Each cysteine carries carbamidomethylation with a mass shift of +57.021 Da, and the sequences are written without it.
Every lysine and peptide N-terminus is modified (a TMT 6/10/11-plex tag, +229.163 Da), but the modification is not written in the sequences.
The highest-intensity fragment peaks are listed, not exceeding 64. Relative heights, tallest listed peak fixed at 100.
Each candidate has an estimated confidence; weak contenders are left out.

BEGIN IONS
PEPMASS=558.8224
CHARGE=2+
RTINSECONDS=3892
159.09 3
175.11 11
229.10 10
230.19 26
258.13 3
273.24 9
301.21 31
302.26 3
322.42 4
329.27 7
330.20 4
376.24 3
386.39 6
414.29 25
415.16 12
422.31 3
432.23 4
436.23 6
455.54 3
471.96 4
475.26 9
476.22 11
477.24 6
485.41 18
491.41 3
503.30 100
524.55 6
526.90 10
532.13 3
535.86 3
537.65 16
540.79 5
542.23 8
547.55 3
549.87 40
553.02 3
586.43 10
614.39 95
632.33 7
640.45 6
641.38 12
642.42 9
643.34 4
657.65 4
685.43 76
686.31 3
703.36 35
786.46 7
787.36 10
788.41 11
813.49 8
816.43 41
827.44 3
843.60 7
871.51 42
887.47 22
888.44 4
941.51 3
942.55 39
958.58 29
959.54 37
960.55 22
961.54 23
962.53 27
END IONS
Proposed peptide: AIAEAWAR
Conf.: confident, 99%
Mods: only the fixed ones; Chemical formula: C48[13C]4H82N13[15N]O13; Calculated mass: 1115.6290 Da; Error: +1.1 ppm; Share of listed intensity explained: 60%; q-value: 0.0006; Termini: one end was not made by the enzyme; Order not shown by the fragments: none
Peak labels: 159.09 -> immonium W; 175.11 -> y1; 229.10 -> y2-NH3; 273.24 -> a1; 301.21 -> b1; 386.39 -> a2; 414.29 -> b2; 432.23 -> y3; 485.41 -> b3; 503.30 -> y4; 549.87 -> parent-H2O^2+; 586.43 -> a4; 614.39 -> b4; 632.33 -> y5; 685.43 -> b5; 703.36 -> y6; 816.43 -> y7; 843.60 -> a6; 871.51 -> b6; 942.55 -> b7

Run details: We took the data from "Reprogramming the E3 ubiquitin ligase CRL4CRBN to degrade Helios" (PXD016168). The sample comes from Homo sapiens. Sample conditions: run type: fraction series; strain: Jurkat; material: cells; health: T-cell acute lymphoblastic leukemia cell line; time: 4 hours; tmt channels: vehicle (DMSO) x3, ALV1 1 µM, ALV2 1 µM; fraction: 7. Proteins were cut into peptides with trypsin. Measured on Orbitrap Fusion Lumos (CID). Fragments were measured at unit resolution, so match them within 0.5 m/z.